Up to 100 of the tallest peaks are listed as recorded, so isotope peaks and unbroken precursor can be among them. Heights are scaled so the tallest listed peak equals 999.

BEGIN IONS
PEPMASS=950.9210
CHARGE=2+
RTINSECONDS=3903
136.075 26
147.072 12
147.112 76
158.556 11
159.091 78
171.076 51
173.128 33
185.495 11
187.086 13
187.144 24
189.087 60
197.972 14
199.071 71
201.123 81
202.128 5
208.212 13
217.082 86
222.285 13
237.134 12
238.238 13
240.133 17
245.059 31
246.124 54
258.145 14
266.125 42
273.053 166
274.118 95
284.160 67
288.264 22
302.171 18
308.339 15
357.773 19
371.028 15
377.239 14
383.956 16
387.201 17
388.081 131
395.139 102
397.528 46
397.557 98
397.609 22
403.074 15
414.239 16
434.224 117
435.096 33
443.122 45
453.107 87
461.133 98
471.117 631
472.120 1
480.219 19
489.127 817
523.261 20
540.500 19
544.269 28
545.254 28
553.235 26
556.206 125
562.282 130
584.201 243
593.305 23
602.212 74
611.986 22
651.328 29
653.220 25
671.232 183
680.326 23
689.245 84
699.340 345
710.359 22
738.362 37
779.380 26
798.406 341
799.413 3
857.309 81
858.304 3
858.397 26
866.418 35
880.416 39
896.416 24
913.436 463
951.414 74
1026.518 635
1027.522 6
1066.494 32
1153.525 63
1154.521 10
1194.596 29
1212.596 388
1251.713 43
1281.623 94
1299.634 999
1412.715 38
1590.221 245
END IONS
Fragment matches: [(147.112, "y1"), (159.091, "Imm-W"), (173.128, "internal IS-CO"), (189.087, "internal DT-CO"), (199.071, "internal DT-H2O"), (201.123, "internal IS"), (202.128, "internal IS isotope"), (217.082, "internal DT"), (237.134, "internal VH"), (245.059, "a2"), (246.124, "internal SW-CO"), (258.145, "y2-H2O"), (266.125, "internal HQ"), (273.053, "b2"), (274.118, "internal SW"), (284.160, "internal TIS-H2O"), (302.171, "internal TIS"), (387.201, "internal ISW"), (388.081, "b3"), (434.224, "y4"), (461.133, "a4"), (471.117, "b4-H2O"), (472.120, "b4-H2O isotope"), (480.219, "internal DVHQ"), (489.127, "b4"), (544.269, "y5-H2O"), (545.254, "y5-NH3"), (562.282, "y5"), (584.201, "b5-H2O"), (602.212, "b5"), (671.232, "b6-H2O"), (689.245, "b6"), (699.340, "y6"), (798.406, "y7"), (799.413, "y7 isotope"), (857.309, "b7-H2O"), (896.416, "y8-NH3"), (913.436, "y8"), (1026.518, "y9"), (1027.522, "y9 isotope"), (1194.596, "y10-H2O"), (1212.596, "y10"), (1281.623, "y11-H2O"), (1299.634, "y11"), (1412.715, "y12")]
Interpretation: C(pyrocam)EDTISWLDVHQSAEK (confidence 75%)
Measured neutral mass: 1899.827 Da

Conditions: Sample from Schistosoma mansoni. Reanalysis of shotgun proteomics data from dissected esophageal fragments of adult Schistosoma mansoni worms, aimed at characterising esophageal gland proteins (such as MEG proteins) as potential vaccine antigens. The original design compared esophageal fragments with the posterior male body as a reference proteome. Experimental condition: material: esophageal fragment of adult worm; time: adult, 45 days after mouse infection. Proteins were subjected to digestion with trypsin. Measurements were performed with Q Exactive HF as the instrument.